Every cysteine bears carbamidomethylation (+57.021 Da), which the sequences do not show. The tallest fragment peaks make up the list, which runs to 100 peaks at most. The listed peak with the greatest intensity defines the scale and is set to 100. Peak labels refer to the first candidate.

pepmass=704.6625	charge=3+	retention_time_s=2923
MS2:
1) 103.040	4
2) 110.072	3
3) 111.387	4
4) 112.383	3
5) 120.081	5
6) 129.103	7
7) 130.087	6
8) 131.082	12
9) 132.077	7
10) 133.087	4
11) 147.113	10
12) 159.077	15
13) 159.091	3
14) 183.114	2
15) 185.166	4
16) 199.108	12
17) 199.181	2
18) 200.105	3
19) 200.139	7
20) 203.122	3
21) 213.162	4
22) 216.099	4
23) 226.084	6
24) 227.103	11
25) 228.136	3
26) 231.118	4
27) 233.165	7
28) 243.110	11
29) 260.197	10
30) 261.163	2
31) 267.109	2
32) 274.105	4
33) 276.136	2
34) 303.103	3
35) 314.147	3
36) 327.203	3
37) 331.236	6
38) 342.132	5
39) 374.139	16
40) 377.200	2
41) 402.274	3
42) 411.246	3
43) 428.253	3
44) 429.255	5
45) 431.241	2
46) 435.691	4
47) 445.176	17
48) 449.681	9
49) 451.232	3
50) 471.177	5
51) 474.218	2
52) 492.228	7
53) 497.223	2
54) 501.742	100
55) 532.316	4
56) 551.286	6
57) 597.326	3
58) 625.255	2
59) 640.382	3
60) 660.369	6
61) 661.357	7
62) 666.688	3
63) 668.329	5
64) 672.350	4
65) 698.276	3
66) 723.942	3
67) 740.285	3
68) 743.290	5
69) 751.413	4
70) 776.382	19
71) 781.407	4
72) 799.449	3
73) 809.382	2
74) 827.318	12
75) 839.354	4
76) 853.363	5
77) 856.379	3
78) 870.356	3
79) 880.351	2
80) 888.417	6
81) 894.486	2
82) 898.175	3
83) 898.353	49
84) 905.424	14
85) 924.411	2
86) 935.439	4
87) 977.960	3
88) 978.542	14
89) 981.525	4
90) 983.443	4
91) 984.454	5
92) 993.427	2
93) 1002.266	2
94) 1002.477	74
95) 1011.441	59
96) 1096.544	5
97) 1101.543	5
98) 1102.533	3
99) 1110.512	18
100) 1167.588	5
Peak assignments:
y1: 147.113
y2: 260.197
y3: 331.236
y5: 532.316
y6: 661.357
y7: 776.382
y8: 905.424
y9: 1002.477
y9²⁺: 501.742
y10: 1101.543
b2: 159.077
b3: 274.105
b7: 698.276
b8: 827.318
b9: 898.353
b9²⁺: 449.681
b10: 1011.441
b11: 1110.512
b19²⁺: 983.443
y1-H2O: 129.103
y1-NH3: 130.087
y9-H2O: 984.454
b9-H2O: 880.351
b10-H2O: 993.427
b10-H2O²⁺: 497.223
b16-NH3²⁺: 839.354
a2: 131.082
a9: 870.356
int. IV-CO: 185.166
int. PE-CO: 199.108
int. IV: 213.162
int. PE: 227.103
int. EH: 267.109
int. PED: 342.132
int. HEAI: 451.232
int. PEDE: 471.177
immonium H: 110.072
Best hit: SADASEHEAIVPEDENSALK, 0.99
Modified residues: none; Monoisotopic mass: 2110.9655 Da; Mass error: +0.1 ppm; Matched intensity: 65%; Bond coverage: 14 of 19; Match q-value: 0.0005; Termini: one end was not made by the enzyme; Residues the ladder does not order: S1-A2, A4-H7, N16-S17

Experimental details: The analysed material came from Marchantia polymorpha. The digest was prepared with trypsin. Acquired on Q Exactive with HCD.